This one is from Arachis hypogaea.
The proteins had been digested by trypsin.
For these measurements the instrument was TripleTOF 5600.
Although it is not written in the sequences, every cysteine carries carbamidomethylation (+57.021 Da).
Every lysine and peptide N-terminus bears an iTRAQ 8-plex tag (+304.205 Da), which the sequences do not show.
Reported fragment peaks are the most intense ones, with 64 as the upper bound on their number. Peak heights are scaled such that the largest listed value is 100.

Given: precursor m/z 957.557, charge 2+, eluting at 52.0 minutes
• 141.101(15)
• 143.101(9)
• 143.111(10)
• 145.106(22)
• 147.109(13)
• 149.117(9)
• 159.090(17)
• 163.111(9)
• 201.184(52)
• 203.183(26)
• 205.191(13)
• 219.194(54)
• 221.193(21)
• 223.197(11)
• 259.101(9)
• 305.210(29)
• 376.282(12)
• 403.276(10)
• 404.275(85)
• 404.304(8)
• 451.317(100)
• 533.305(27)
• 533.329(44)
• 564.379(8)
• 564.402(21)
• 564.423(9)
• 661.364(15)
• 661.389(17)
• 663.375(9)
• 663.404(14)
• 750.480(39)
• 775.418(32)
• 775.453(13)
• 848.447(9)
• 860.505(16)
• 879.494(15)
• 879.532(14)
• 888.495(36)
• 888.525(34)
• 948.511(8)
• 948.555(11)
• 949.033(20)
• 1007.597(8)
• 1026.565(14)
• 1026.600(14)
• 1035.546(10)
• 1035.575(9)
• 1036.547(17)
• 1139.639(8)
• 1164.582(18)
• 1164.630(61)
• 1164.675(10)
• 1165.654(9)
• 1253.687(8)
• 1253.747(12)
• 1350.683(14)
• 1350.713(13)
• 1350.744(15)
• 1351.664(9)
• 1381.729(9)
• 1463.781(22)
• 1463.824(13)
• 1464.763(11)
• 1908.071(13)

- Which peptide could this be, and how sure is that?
  VEQNLFEWLK
Confidence in the match: 99%
Close rivals: nothing close

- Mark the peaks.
  451.317: y1; 404.275: b1; 1164.630: b7; 533.329: b2; 750.480: y3; 888.495: b5; 775.418: b4; 305.210: intact tag; 1463.781: b9; 564.402: y2; 949.033: p-17^2+; 159.090: imm. W; 661.389: b3; 879.532: y4; 1026.600: y5; 1350.713: b8; 376.282: a1; 948.555: p-18^2+; 1035.575: b6

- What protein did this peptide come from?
  ER membrane protein complex subunit 1 (Ahy_A10g048168, A0A445B4I2), residues 433 to 442; number of other genes with the same peptide: 1.

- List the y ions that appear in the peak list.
  y1, y2, y3, y4 and y5.

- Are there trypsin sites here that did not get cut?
  None.

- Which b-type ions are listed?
  b1, b2, b3, b4, b5, b6, b7, b8 and b9.